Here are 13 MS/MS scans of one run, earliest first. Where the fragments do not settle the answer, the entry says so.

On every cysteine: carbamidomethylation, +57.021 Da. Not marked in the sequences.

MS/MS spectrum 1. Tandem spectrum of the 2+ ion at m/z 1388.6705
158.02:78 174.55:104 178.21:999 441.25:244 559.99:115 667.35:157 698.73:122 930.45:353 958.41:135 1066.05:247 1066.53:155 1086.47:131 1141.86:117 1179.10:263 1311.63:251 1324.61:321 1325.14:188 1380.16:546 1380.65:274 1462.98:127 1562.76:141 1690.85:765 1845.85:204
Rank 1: TCSAPEPSQKPPGKPCPGPAYEHRK, fairly confident, 90%
Ion assignments:
1690.85  y(15)
1380.16  prec-NH3^2
1179.10  y(21)^2
1311.63  y(11)
1066.05  y(19)^2
1562.76  b(15)
958.41  b(9)
1086.47  b(10)

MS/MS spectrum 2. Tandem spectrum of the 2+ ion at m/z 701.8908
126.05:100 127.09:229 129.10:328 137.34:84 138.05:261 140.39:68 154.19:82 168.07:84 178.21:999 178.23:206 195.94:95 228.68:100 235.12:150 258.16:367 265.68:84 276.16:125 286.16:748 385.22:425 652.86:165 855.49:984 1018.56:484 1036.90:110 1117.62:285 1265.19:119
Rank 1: VWVYPPEKKEK, fairly confident, 90%
Ion assignments:
855.49  y(7)
286.16  b(2)
1018.56  y(8)
385.22  b(3)
258.16  a(2)
129.10  y(1)-H2O
1117.62  y(9)
276.16  y(2)

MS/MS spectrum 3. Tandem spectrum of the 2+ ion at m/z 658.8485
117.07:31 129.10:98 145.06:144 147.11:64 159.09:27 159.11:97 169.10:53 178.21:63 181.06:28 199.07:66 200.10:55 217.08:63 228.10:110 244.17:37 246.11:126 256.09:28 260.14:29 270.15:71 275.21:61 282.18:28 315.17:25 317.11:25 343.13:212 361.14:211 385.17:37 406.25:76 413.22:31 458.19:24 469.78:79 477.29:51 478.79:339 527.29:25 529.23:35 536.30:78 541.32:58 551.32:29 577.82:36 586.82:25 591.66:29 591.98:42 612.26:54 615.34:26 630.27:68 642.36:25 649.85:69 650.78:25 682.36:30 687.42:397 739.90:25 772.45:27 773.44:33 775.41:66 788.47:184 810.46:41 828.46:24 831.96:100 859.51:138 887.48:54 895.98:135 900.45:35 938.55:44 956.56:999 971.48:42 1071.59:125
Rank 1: SGTDPATPLAMKK, confident, 99%
Ion assignments:
956.56  y(9)
687.42  y(6)
478.79  y(9)^2
343.13  b(4)-H2O
361.14  b(4)
788.47  y(7)
145.06  b(2)
859.51  y(8)
246.11  b(3)
1071.59  y(10)
228.10  b(3)-H2O
129.10  y(1)-H2O
469.78  y(9)-H2O^2
536.30  y(10)^2
406.25  y(3)
270.15  PAT internal
649.85  prec-H2O^2
630.27  b(7)
199.07  TD-H2O internal
147.11  y(1)
217.08  TD internal
275.21  y(2)
541.32  PLAMK internal
612.26  b(7)-H2O
169.10  PA internal
477.29  y(4)
938.55  y(9)-H2O
385.17  TDPA internal
577.82  y(11)-H2O^2
529.23  b(6)
413.22  PLAM internal
117.07  a(2)
551.32  PATPLA internal
260.14  MK internal
282.18  PLA internal
615.34  y(12)^2
527.29  y(10)-H2O^2
586.82  y(11)^2
458.19  b(5)

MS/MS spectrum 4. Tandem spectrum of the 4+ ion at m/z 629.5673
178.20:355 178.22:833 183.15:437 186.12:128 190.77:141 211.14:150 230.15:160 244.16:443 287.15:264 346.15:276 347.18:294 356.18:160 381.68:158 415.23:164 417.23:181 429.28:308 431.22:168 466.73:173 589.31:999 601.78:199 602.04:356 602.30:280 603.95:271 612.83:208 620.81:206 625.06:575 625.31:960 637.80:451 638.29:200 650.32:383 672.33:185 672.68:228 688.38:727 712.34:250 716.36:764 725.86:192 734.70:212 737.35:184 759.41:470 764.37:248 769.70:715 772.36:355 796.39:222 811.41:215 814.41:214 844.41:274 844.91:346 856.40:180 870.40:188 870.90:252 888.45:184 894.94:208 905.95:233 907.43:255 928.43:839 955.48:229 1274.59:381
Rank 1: QWTNKAVGDKLPECEAVCGKPK, fairly confident, 90%
Ion assignments:
589.31  y(5)
625.31  prec-NH3^4
688.38  y(6)
625.06  prec-H2O^4
759.41  y(7)
637.80  y(11)^2
244.16  y(2)
183.15  LP-CO internal
1274.59  y(11)
844.91  y(15)^2 iso1
429.28  y(4)
346.15  CGK internal
844.41  y(15)^2
287.15  a(2)
870.90  b(15)-NH3^2 iso1
712.34  b(6)-NH3
796.39  y(21)^3
811.41  b(7)-NH3
814.41  b(14)^2
612.83  b(11)-NH3^2
725.86  b(13)-NH3^2
870.40  b(15)-NH3^2
888.45  y(8)
415.23  TNKA internal
356.18  b(6)-H2O^2
211.14  LP internal
186.12  GK internal

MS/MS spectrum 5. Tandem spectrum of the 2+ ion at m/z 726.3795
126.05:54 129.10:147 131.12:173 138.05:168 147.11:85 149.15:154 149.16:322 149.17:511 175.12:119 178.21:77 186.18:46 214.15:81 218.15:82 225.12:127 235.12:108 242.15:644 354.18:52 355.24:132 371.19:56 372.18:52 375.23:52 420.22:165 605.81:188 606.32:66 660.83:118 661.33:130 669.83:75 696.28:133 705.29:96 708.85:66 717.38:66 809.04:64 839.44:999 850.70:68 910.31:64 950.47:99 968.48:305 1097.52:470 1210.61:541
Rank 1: LQLEEPHTETVR, confident, 99%
Ion assignments:
839.44  y(7)
242.15  b(2)
1210.61  y(10)
1097.52  y(9)
968.48  y(8)
605.81  y(10)^2
420.22  y(7)^2
355.24  b(3)
661.33  y(11)-NH3^2
225.12  b(2)-NH3
175.12  y(1)
660.83  y(11)-H2O^2
235.12  PH internal
950.47  y(8)-H2O
214.15  a(2)
669.83  y(11)^2
717.38  prec-H2O^2
371.19  QLE internal
372.18  LEE internal
375.23  y(3)

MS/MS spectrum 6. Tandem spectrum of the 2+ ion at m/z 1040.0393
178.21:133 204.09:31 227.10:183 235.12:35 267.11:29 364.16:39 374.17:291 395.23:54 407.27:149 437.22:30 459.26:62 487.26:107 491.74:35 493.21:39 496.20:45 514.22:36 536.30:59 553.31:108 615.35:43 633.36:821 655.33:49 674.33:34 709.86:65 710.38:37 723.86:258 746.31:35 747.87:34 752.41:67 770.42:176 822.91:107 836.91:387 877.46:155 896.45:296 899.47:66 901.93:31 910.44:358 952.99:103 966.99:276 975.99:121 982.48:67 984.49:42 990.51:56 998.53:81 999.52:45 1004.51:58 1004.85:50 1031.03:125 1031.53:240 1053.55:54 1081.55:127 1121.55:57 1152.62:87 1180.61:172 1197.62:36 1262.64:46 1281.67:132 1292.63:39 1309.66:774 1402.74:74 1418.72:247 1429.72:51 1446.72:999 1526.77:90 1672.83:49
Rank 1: VPEARPNSMVVEHPEFLK, confident, 99%
Ion assignments:
1446.72  b(13)
633.36  y(5)
1309.66  b(12)
836.91  b(15)^2
910.44  b(16)^2
374.17  PEF internal
966.99  b(17)^2
723.86  b(13)^2
1418.72  a(13)
1031.53  prec-NH3^2
227.10  PE internal
770.42  y(6)
1180.61  b(11)
877.46  y(15)^2
407.27  y(3)
1081.55  b(10)
1031.03  prec-H2O^2
553.31  b(5)
487.26  PEFL internal
1526.77  y(13)
1152.62  a(11)
998.53  y(8)
982.48  b(9)
752.41  y(6)-H2O
899.47  y(7)
990.51  y(17)^2
1053.55  a(10)
1429.72  y(12)
1672.83  b(15)
655.33  b(12)^2
615.35  y(5)-H2O
1292.63  b(12)-NH3
364.16  EHP internal
493.21  EHPE internal
235.12  HP internal
491.74  b(9)^2
901.93  b(16)-NH3^2
267.11  EH internal

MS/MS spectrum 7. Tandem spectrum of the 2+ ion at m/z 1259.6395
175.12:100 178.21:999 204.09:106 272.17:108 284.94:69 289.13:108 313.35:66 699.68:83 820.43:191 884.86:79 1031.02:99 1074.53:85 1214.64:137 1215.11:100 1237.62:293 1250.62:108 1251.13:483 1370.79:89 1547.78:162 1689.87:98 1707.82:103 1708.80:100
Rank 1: AVCKPVRCPAPVSFENGIYTPR, tentative, 60%
Ion assignments:
1251.13  prec-NH3^2
820.43  y(7)
1547.78  y(14)
272.17  y(2)
1250.62  prec-H2O^2
1707.82  y(15)
1215.11  y(21)-H2O^2
175.12  y(1)

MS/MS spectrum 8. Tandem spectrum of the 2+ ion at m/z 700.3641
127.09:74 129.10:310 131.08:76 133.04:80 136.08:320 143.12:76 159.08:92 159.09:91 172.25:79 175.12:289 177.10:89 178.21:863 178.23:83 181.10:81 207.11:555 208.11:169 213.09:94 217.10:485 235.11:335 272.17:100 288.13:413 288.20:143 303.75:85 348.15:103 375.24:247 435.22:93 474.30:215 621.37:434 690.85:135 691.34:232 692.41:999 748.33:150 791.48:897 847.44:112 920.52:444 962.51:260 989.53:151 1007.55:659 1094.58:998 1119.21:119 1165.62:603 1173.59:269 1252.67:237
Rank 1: FSASSEVAFVSIR, confident, 99%
Ion assignments:
692.41  y(6)
1094.58  y(10)
791.48  y(7)
1007.55  y(9)
1165.62  y(11)
207.11  a(2)
217.10  b(2)-H2O
920.52  y(8)
621.37  y(5)
288.13  b(3)-H2O
235.11  b(2)
175.12  y(1)
375.24  y(3)
1252.67  y(12)
474.30  y(4)
989.53  y(9)-H2O
288.20  y(2)
159.08  SA internal
131.08  SA-CO internal

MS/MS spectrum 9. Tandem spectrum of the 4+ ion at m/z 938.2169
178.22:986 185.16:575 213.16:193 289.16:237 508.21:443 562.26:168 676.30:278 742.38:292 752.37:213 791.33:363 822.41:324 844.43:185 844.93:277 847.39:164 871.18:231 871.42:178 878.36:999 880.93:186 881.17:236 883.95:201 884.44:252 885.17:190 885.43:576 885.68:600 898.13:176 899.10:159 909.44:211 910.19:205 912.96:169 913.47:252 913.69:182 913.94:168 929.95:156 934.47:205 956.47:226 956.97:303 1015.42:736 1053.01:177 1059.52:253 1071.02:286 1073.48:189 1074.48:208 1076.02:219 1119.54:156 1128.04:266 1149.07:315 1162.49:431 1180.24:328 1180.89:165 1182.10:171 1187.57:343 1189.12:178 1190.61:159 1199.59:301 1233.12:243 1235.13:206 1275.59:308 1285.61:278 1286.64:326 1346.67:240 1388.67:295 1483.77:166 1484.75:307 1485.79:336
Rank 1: VLGPFCGEKAPEPINTQSHSVLILFHSDNSGENR, confident, 99%
Ion assignments:
878.36  y(8)
1015.42  y(9)
185.16  a(2)
508.21  y(9)^2
1162.49  y(10)
791.33  y(7)
822.41  y(22)^3
1275.59  y(11)
956.97  y(17)^2 iso1
1388.67  y(12)
742.38  y(13)-H2O^2
1071.02  y(19)^2
676.30  y(6)
1285.61  b(12)
1128.04  y(20)^2
1059.52  b(10)
913.47  y(16)^2 iso1
1233.12  y(22)^2
289.16  y(2)
956.47  y(17)^2
752.37  y(20)^3
213.16  b(2)
885.17  y(32)^4
844.43  y(15)^2
912.96  y(16)^2
562.26  y(5)
1119.54  y(20)-NH3^2

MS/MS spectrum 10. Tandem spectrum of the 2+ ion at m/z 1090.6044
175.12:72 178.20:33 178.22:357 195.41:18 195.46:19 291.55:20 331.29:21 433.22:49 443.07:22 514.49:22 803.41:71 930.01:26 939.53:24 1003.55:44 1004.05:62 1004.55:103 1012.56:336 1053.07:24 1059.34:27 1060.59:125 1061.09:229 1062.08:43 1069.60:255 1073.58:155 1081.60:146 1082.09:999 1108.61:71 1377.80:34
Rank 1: RFEQLELRPVLYNYLAR, fairly confident, 90%
Ion assignments:
1082.09  prec-NH3^2
1012.56  y(16)^2
1081.60  prec-H2O^2
1004.55  y(16)-NH3^2 iso1
175.12  y(1)
1108.61  y(9)
803.41  b(6)
1004.05  y(16)-NH3^2
433.22  b(3)
1003.55  b(16)^2
1377.80  y(11)
930.01  y(15)-H2O^2

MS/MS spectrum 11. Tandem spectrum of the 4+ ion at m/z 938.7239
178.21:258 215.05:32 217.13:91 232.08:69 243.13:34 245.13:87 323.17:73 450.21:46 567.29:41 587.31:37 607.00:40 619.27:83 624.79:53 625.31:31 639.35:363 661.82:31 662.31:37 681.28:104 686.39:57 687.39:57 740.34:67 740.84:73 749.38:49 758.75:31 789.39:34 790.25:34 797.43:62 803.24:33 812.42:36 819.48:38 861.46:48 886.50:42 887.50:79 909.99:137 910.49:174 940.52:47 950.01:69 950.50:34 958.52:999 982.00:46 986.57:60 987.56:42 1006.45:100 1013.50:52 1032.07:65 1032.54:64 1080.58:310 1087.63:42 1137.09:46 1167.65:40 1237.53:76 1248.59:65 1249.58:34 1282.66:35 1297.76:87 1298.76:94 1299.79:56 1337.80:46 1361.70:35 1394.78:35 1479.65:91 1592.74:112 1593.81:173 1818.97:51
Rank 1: ACPSHQPDISSGLELPFPPGAPTLDNIKNICHLR, fairly confident, 90%
Ion assignments:
958.52  y(17)^2
639.35  y(17)^3
1080.58  y(19)^2
910.49  y(16)^2 iso1
909.99  y(16)^2
1592.74  b(15)
681.28  b(6)
1006.45  b(9)
217.13  PF-CO internal
1479.65  b(14)
245.13  PF internal
619.27  b(12)^2
1237.53  b(12)
740.84  b(14)^2 iso1
323.17  PPGA internal
950.01  y(17)-NH3^2
232.08  b(2)
740.34  b(14)^2
797.43  y(13)^2
1818.97  y(16)
861.46  y(15)^2
940.52  y(7)
450.21  PSHQ internal
567.29  PFPPGA internal
607.00  y(16)^3
1167.65  y(9)
812.42  y(6)
1282.66  y(10)
243.13  LE internal

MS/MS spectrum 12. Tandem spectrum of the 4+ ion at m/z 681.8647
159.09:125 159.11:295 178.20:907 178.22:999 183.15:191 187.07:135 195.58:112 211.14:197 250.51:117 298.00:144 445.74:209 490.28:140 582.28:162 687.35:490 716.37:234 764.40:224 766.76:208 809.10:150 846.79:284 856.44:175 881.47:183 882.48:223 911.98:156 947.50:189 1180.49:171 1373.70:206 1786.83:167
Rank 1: GEIQDILQKVNIPLVTNEECQKR, tentative, 60%
Ion assignments:
687.35  y(11)^2
846.79  y(21)^3
1373.70  y(11)
582.28  y(9)^2
809.10  y(20)^3
187.07  b(2)

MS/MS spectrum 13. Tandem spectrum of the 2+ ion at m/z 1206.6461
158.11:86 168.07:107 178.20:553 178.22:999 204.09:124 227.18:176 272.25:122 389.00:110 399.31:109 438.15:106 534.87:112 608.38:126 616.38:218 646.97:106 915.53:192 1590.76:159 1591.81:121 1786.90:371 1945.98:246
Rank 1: ILLQGTPVAQMTEDAIDAERLK, tentative, 60%
Ion assignments:
1786.90  y(16)
616.38  y(5)
915.53  y(8)
227.18  b(2)
608.38  b(6)-H2O

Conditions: Biological source: Macaca mulatta. The sample: material: depleted plasma; health: cortical injury of primary motor cortex; time: 14 days after injury (before second infusion). The proteins had been digested by trypsin. Instrument: Orbitrap Fusion Lumos (fragmentation by HCD).